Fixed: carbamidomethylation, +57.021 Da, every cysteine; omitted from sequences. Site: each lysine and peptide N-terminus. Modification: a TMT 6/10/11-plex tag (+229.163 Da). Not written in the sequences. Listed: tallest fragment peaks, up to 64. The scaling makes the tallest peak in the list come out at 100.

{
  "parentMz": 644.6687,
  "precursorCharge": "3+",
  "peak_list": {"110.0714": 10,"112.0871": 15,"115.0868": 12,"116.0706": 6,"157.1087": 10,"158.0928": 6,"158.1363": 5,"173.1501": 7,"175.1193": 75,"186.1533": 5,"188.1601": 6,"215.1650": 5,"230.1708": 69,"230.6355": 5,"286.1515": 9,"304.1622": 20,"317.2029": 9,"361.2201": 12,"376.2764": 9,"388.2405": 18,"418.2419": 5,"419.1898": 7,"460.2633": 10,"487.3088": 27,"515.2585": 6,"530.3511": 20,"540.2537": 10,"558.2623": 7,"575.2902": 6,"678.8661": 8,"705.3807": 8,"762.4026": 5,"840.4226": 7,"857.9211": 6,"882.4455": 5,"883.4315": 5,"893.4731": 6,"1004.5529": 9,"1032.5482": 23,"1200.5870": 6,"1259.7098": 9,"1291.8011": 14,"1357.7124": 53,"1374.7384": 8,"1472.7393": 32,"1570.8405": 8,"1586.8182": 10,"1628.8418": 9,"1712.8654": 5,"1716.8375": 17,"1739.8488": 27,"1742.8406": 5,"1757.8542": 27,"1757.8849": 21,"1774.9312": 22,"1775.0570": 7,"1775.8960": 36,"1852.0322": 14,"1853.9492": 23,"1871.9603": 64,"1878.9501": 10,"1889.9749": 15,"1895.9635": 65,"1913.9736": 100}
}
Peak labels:
| m/z | ion |
|---|---|
| 175.1193 | y1 |
| 230.1708 | tag ion |
| 1357.7124 | b11 |
| 1472.7393 | b12 |
| 487.3088 | b3 |
| 1032.5482 | b8 |
| 1757.8849 | b14 |
| 304.1622 | y2 |
| 388.2405 | b2 |
| 112.0871 | Imm-R-NH3 |
| 460.2633 | y3 |
| 157.1087 | y1-H2O |
| 1004.5529 | a8 |
| 286.1515 | y2-H2O |
| 1628.8418 | b13 |
| 317.2029 | b1 |
| 705.3807 | b5 |
| 558.2623 | y4-NH3 |
| 575.2902 | y4 |
| 158.0928 | y1-NH3 |
| 882.4455 | y7-H2O |
| 883.4315 | y7-NH3 |
| 762.4026 | b6 |
| 230.6355 | y3++ |
Sequence: SAVMSGNRPLDDRER, 99%
Formula: C75[13C]4H135N26[15N]O27S
Theoretical neutral mass: 1930.9846 Da
Bonds covered: 10 of 14
Protein match: Uncharacterized protein C1orf198 (C1orf198, Q9H425)
Protein positions: 13-27
Organism: Homo sapiens

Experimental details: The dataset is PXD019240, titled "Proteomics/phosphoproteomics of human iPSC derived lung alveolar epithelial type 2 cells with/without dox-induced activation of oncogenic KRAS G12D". The biological source of the sample is Homo sapiens. Recorded for this sample: strain: iPSC line with NKX2-1 GFP and SFTPC tdTomato reporters; material: iPSC-derived alveolar epithelial type 2 cells; genotype: doxycycline-inducible KRAS G12D in AAVS1; extract: whole proteome; tmt mix: doxycycline vs vehicle. enzyme=trypsin. Source instrument: Q Exactive HF-X. Multiply charged fragments may be listed at their singly charged m/z, since the data were charge-deconvoluted.